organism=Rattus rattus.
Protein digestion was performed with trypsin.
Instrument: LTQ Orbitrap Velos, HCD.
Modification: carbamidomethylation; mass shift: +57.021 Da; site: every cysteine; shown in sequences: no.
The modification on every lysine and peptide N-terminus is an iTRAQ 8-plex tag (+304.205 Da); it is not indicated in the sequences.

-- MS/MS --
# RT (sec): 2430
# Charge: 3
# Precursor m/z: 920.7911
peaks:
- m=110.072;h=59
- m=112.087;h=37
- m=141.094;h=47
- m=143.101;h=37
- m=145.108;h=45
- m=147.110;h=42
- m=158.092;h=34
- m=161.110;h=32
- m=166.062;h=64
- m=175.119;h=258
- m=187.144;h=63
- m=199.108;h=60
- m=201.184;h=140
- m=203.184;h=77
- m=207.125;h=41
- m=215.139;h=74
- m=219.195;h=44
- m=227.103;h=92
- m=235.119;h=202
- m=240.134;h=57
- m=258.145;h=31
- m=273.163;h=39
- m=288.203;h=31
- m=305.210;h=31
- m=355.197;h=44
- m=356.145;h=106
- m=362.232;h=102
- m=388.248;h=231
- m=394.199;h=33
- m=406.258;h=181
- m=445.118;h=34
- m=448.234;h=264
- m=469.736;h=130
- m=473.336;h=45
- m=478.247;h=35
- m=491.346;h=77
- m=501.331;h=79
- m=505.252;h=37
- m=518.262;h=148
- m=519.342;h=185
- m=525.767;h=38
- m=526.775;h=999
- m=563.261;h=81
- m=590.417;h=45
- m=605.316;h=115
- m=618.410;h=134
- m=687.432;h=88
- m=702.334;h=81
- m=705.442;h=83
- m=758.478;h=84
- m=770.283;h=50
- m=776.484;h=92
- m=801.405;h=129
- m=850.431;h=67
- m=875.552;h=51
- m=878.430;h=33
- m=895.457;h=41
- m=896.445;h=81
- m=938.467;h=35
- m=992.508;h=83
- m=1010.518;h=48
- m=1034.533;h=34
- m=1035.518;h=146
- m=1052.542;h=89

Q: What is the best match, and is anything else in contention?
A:
1) TLVSAVPEESEM[+15.9949]DPHVRDCIR, 99%

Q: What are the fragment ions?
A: {"y8++": 526.775, "y3": 448.234, "y1": 175.119, "internal PH": 235.119, "b2": 519.342, "b1": 406.258, "y8-NH3++": 518.262, "y8-NH3": 1035.518, "b3": 618.410, "y7-NH3++": 469.736, "y6-NH3": 801.405, "internal PHVRD": 605.316, "internal PEE": 356.145, "internal PE": 227.103, "b5": 776.484, "y8": 1052.542, "b4-H2O": 687.432, "b5-H2O": 758.478, "b4": 705.442, "y5-NH3": 702.334, "y4": 563.261, "b2-H2O": 501.331, "a2": 491.346, "internal PE-CO": 199.108, "imm(H)": 110.072, "internal VSA-H2O": 240.134, "b6": 875.552, "a3": 590.417, "internal SAVP": 355.197, "internal PH-CO": 207.125, "imm(R-NH3)": 112.087, "y7++": 478.247, "y7-NH3": 938.467, "y8-H2O": 1034.533, "y1-NH3": 158.092, "y2": 288.203, "cleaved tag": 305.210, "internal VSA": 258.145}

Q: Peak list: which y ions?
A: y1, y2, y3, y4, y7 and y8.